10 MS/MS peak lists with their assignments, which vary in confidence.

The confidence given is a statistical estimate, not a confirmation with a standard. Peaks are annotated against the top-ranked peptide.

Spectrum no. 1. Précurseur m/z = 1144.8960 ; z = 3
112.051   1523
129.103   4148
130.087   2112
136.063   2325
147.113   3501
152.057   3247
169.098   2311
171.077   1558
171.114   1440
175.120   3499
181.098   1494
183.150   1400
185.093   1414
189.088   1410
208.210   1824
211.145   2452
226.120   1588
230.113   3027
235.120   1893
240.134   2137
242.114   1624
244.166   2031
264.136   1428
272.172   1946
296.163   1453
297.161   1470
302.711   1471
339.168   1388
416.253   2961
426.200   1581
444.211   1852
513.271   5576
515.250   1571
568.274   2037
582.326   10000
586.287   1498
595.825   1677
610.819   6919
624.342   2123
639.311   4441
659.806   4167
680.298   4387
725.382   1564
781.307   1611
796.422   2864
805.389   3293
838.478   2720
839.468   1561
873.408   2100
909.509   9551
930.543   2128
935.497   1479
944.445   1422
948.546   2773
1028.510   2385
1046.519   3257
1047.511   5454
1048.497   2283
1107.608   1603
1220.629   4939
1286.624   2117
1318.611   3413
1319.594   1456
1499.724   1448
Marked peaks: nothing assigned
Likeliest peptide: none found

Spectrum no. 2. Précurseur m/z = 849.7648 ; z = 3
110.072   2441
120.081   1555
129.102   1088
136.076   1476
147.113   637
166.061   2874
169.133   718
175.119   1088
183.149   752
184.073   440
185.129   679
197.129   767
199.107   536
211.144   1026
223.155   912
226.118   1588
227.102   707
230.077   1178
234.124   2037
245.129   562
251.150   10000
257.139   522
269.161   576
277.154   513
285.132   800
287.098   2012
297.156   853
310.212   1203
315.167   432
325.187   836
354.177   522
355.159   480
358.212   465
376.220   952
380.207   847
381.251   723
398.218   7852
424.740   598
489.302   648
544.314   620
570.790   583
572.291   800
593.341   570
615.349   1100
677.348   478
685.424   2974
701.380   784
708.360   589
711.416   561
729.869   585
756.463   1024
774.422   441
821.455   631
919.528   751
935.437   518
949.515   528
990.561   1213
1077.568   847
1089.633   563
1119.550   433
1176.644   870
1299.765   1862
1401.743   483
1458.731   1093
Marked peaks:
| m/z | ion |
|---|---|
| 287.098 | b(3) |
| 136.076 | imm. Y |
| 230.077 | b(2) |
| 1458.731 | y(13) |
| 129.102 | y(1)-H2O |
| 147.113 | y(1) |
| 729.869 | y(13)^2 |
| 935.437 | y(8) |
| 677.348 | y(6) |
| 1119.550 | y(10) |
Likeliest peptide: DNGIYLVGGSIPELAIEEGTEDKK - 90%
Calculated mass: 2546.2752 Da; Protein match: Nitrilase (NCU06726, Q1K6W7); Location: 144-167; Residues the ladder does not order: D1-N2, I4-I11, P12-L14, A15-I16, G19-K23

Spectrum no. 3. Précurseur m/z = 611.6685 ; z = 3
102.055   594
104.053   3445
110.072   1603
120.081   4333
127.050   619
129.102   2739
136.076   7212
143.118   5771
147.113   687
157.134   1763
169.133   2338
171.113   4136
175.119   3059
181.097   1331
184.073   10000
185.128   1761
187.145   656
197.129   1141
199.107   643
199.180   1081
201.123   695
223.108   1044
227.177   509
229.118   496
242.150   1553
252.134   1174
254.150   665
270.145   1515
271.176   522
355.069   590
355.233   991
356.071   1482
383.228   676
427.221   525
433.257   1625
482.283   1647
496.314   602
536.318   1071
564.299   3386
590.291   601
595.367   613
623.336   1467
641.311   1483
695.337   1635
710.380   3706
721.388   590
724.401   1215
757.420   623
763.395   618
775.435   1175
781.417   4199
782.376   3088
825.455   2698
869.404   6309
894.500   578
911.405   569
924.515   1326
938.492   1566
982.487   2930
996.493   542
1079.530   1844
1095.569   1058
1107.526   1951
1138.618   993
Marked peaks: nothing assigned
Likeliest peptide: unidentified

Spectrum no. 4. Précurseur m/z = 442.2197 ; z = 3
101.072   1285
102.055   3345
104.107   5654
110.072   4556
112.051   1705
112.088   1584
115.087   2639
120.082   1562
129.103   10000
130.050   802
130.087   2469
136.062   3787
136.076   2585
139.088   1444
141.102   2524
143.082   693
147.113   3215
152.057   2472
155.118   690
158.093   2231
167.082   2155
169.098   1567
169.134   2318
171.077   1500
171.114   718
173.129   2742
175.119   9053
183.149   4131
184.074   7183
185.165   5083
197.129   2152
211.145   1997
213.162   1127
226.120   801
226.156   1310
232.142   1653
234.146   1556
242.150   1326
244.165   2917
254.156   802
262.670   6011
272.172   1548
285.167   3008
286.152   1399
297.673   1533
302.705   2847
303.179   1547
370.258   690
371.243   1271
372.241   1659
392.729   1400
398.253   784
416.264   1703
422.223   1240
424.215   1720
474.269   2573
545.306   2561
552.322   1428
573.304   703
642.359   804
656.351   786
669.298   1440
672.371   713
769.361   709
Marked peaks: nothing assigned
Likeliest peptide: no confident match

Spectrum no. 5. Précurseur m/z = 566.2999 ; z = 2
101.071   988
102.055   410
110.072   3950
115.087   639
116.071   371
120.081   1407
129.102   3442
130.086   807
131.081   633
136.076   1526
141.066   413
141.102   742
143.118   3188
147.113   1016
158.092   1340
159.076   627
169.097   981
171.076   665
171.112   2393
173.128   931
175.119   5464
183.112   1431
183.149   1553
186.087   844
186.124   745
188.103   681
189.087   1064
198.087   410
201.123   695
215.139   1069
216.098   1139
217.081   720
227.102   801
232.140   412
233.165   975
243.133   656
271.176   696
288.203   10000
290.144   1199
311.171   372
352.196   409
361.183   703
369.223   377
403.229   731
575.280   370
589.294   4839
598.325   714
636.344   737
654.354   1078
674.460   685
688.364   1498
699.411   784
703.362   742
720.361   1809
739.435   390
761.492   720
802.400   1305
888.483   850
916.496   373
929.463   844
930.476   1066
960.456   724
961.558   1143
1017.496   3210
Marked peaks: nothing assigned
Likeliest peptide: no peptide assigned

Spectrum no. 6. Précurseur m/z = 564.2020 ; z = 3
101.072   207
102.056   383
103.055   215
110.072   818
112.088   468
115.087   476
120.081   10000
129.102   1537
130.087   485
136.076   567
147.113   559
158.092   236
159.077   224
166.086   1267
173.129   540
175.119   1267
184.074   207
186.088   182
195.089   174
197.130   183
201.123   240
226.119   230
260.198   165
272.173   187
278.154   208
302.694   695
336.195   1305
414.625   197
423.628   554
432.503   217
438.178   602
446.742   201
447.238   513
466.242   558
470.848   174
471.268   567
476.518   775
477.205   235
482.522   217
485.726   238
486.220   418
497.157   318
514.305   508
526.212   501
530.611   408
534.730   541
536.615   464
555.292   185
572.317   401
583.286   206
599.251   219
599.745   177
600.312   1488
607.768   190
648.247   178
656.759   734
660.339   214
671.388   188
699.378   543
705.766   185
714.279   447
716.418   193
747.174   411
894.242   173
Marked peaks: nothing assigned
Likeliest peptide: no peptide assigned

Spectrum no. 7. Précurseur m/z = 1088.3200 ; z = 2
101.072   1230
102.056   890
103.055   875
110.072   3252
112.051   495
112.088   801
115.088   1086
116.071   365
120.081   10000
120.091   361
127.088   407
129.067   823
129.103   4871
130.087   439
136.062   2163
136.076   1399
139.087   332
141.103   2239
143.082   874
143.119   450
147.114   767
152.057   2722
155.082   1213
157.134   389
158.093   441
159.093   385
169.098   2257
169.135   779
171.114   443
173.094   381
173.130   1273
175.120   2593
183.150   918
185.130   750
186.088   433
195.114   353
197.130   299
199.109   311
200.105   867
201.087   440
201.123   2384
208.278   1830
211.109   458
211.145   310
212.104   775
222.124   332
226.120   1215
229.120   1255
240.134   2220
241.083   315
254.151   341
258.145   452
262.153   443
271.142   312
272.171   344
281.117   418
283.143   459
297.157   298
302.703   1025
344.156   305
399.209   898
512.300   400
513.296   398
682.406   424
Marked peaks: nothing assigned
Likeliest peptide: no reliable match

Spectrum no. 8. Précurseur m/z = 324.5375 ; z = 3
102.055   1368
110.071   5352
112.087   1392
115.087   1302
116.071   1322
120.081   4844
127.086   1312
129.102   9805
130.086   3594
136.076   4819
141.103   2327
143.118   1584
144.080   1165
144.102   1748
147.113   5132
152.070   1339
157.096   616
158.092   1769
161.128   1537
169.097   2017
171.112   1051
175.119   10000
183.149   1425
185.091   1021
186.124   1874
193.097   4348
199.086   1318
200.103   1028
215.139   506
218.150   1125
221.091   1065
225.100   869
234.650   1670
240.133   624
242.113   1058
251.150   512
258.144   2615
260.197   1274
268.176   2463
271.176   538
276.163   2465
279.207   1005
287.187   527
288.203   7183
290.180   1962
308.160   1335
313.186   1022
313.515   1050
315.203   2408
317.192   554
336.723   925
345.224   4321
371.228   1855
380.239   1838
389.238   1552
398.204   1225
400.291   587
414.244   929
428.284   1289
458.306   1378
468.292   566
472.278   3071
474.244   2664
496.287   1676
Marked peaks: nothing assigned
Likeliest peptide: no peptide assigned

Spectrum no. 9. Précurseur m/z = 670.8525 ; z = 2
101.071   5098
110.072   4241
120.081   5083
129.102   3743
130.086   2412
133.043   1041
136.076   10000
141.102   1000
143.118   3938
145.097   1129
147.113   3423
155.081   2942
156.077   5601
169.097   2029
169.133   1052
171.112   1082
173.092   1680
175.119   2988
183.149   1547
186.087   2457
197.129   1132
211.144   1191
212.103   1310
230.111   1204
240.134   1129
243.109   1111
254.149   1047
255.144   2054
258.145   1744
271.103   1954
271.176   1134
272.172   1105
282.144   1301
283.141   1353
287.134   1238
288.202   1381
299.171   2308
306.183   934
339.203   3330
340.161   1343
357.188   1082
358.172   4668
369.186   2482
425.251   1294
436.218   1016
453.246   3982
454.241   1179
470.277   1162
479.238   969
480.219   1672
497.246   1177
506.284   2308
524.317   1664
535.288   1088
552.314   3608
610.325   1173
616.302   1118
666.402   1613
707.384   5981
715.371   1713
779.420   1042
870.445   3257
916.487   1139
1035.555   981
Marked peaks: nothing assigned
Likeliest peptide: none found

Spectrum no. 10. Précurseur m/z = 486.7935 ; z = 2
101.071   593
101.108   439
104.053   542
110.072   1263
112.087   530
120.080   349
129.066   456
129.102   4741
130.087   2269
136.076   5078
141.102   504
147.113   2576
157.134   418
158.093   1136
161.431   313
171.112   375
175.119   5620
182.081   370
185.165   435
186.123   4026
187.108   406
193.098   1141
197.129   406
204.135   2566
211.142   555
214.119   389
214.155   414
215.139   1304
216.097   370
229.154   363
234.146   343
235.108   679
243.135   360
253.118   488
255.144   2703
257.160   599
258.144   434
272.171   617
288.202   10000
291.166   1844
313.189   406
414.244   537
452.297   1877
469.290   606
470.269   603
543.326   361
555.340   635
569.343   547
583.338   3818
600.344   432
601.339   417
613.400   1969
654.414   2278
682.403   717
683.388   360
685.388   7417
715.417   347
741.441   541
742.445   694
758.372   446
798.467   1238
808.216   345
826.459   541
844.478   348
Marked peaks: nothing assigned
Likeliest peptide: no confident match

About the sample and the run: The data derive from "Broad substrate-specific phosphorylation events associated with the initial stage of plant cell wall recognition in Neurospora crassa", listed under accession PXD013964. Biological source: Neurospora crassa. Digestion was done with trypsin. Instrument = Q Exactive.